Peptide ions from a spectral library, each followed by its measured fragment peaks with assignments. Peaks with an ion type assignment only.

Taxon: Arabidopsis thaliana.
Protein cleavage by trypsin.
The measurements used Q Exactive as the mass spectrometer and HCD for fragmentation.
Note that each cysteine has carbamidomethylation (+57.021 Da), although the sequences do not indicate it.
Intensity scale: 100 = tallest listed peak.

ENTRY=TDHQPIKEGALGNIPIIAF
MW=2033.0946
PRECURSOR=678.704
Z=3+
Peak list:
[120.081,100] immonium F
[166.087,69] y1
[681.345,64] b13(2+)
[737.886,46] b14(2+)
[237.124,41] y2
[482.200,40] b4
[183.149,35] PI-CO internal
[211.145,28] PI internal
[692.337,19] b6
[786.419,16] b15(2+)
[672.833,16] b13-NH3(2+)
[354.140,16] b3
[185.128,14] AL internal
[729.377,13] b14-NH3(2+)
[266.125,12] HQ internal
[157.134,11] AL-CO internal
[728.881,10] b14-H2O(2+)
[842.957,9] b16(2+)
[672.338,5] b13-H2O(2+)
[324.230,5] IPI internal
[664.346,4] a6
[624.319,4] b12(2+)
[1474.782,4] b14
[464.190,3] b4-H2O
[595.819,3] b11(2+)
[285.157,3] LGN internal
[336.132,3] b3-H2O
[129.066,3] GA internal
[350.204,3] y3
Est. probability: 0.99

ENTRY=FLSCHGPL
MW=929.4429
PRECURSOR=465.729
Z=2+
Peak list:
[120.081,100] immonium F
[233.165,37] a2
[423.235,17] y4
[670.298,16] y6
[442.151,13] SCHG internal
[385.130,10] SCH internal
[195.088,9] HG internal
[783.384,5] y7
[286.176,5] y3
[229.155,4] y2
[155.082,4] GP internal
[367.120,3] SCH-H2O internal
[298.098,2] CH internal
[261.160,2] b2
[355.118,2] CHG internal
[498.211,2] LSCH internal
[583.264,2] y5
[127.086,1] GP-CO internal
Est. probability: 0.99

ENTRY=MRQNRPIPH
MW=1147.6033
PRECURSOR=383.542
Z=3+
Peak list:
[448.747,100] b7(2+)
[156.077,99] y1
[343.679,50] b5(2+)
[253.129,49] y2
[235.118,41] y2-H2O
[392.205,35] b6(2+)
[497.275,15] b8(2+)
[669.328,14] b5-NH3
[335.167,13] b5-NH3(2+)
[271.124,12] b2-NH3
[377.870,7] prec-NH3(3+)
[686.348,5] b5
[288.147,4] b2
[368.205,4] NRP internal
[440.239,4] b7-NH3(2+)
Est. probability: 0.99

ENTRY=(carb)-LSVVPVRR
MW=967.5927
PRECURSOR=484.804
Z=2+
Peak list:
[175.119,100] y1
[527.342,78] y4
[325.187,60] b3-H2O
[244.129,59] b2
[129.102,56] a1
[510.316,53] y4-NH3
[264.174,43] y4(2+)
[157.097,41] b1
[226.119,34] b2-H2O
[476.292,28] prec-NH3(2+)
[626.413,26] y5
[343.198,26] b3
[795.484,22] y7-NH3
[812.509,21] y7
[609.384,20] y5-NH3
[313.708,18] y5(2+)
[406.760,16] y7(2+)
[353.231,15] PVR internal
[363.242,11] y6(2+)
[708.452,10] y6-NH3
[187.107,10] SV internal
[255.661,8] y4-NH3(2+)
[159.112,7] SV-CO internal
[725.478,7] y6
[452.298,7] VPVR internal
[171.148,7] VV-CO internal
[475.800,6] prec-H2O(2+)
[315.203,4] a3
[197.128,4] VP internal
[794.487,4] b7
[216.134,4] a2
[169.133,3] VP-CO internal
[158.092,3] y1-NH3
[305.193,3] y5-NH3(2+)
[199.144,3] VV internal
[442.265,2] b4
Est. probability: 0.90